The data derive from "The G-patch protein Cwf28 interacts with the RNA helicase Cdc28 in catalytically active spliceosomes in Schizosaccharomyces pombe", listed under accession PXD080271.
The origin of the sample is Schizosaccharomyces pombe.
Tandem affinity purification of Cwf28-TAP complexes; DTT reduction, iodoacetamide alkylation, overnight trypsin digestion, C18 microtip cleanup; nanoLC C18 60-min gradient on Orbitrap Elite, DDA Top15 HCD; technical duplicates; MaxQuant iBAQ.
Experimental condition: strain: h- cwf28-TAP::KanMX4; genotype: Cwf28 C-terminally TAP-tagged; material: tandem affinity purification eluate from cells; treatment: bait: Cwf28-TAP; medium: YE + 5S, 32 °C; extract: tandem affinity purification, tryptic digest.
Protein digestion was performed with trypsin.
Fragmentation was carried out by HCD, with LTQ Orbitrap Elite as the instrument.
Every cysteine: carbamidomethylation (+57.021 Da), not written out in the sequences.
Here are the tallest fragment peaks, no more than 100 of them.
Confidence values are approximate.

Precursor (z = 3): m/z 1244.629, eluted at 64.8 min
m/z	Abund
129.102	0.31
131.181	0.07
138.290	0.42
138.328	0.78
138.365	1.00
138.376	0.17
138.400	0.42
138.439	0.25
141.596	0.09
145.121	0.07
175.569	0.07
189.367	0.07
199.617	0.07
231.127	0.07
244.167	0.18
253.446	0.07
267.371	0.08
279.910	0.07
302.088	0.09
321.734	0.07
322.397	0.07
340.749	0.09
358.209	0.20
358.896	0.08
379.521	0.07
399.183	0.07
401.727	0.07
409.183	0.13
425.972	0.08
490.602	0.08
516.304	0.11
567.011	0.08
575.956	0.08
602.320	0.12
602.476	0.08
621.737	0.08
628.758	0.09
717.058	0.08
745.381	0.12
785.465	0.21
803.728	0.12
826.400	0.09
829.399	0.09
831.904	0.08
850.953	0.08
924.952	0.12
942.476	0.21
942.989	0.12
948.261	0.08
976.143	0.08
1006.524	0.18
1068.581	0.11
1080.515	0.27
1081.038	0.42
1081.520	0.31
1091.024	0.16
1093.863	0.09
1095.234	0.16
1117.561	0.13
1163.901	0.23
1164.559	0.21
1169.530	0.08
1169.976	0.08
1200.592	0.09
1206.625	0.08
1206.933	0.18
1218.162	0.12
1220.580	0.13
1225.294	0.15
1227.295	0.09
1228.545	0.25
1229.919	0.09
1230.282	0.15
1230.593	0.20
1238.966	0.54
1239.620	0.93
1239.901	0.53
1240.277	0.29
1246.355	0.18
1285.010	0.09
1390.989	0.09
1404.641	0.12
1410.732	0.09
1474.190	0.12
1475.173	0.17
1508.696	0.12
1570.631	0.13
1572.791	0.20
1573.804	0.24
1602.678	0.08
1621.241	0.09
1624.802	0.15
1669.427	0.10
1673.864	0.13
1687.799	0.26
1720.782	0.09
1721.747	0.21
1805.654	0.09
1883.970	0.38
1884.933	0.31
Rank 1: DAFDVNQRPTFLGMGAKPVDSELTELDIWKNPK - 60%
Precursor neutral mass: 3730.865 Da
Interpreted peaks:
parent-17^3 1238.966
y16 1883.970
y1-18 129.102
b20^2 1080.515
b30^2 1687.799
y13 iso1 1573.804
y6 785.465
y16^2 942.476
y3 358.209
y13 1572.791
y17^2 1006.524
y2 244.167
b27^2 1474.190
b17^2 924.952
b16 1720.782